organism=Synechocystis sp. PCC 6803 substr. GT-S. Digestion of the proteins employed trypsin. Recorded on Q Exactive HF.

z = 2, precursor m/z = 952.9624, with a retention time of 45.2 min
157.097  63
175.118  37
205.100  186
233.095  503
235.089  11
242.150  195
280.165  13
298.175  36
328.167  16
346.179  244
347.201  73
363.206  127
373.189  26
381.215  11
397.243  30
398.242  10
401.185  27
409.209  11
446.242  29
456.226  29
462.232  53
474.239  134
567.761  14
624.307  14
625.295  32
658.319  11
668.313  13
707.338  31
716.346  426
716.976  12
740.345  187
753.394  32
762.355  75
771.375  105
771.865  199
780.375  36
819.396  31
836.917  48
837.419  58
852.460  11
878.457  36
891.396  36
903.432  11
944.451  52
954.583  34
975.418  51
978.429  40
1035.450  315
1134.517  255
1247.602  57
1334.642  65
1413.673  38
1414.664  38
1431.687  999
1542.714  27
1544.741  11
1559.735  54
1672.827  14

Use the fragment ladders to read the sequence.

Precursor m/z 952.9624, charge 2+, neutral mass 1903.910 Da.

y series, C-terminal end first, starting from the mass of water plus a proton (19.018):
y1 175.118: +156.100 = R
y3 347.201: +172.083 = perhaps A + T (order unknown)
y4 462.232: +115.031 = D
y5 625.295: +163.063 = Y
y6 762.355: +137.060 = H
y7 891.396: +129.041 = E
y8 978.429: +87.033 = S
y9 1035.450: +57.021 = G
y10 1134.517: +99.067 = V
y11 1247.602: +113.085 = L/I
y12 1334.642: +87.040 = S
y13 1431.687: +97.045 = P
y14 1559.735: +128.048 = Q
y15 1672.827: +113.092 = L/I
From: last y ion; to: whole peptide (MH+); difference: 232.09 = perhaps M + T (order unknown)

b ions read from the N-terminal end; the starting point is a proton (1.007):
b2 233.095: +232.088 = perhaps M + T (order unknown)
b3 346.179: +113.084 = L/I
b4 474.239: +128.060 = Q
b6 658.319: +184.080 = perhaps P + S (order unknown)

So far the sequence reads (232.088 Da)LQPSLVGSEHYD(172.083 Da)R, with masses in place of the unread parts. L stands for leucine or isoleucine, which have the same mass.

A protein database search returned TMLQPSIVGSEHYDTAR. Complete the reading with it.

Gap 232.088 -> TM (232.088)
Gap 172.083 -> TA (172.085)
Its calculated mass is 1903.910 Da, and the precursor gives 1903.910.

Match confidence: confident
Interpreted peaks: y1 at 175.118 | y3 at 347.201 | y4 at 462.232 | y5 at 625.295 | y6 at 762.355 | y7 at 891.396 | y8 at 978.429 | y9 at 1035.450 | y10 at 1134.517 | y10++ at 567.761 | y11 at 1247.602 | y11++ at 624.307 | y12 at 1334.642 | y13 at 1431.687 | y13++ at 716.346 | y14 at 1559.735 | y14++ at 780.375 | y15 at 1672.827 | y15++ at 836.917 | b2 at 233.095 | b3 at 346.179 | b4 at 474.239 | b6 at 658.319 | y13-H2O at 1413.673 | y13-NH3 at 1414.664 | y13-H2O++ at 707.338 | y14-NH3 at 1542.714 | y14-H2O++ at 771.375 | y14-NH3++ at 771.865 | b3-H2O at 328.167 | b4-H2O at 456.226 | b7-H2O at 753.394 | b8-H2O at 852.460 | a2 at 205.100 | a4 at 446.242 | parent-NH3++ at 944.451 | int VG at 157.097 | int LQ at 242.150 | int PSI-H2O at 280.165 | int PSI at 298.175 | int MLQ at 373.189 | int PSIV at 397.243 | y15++ isotope at 837.419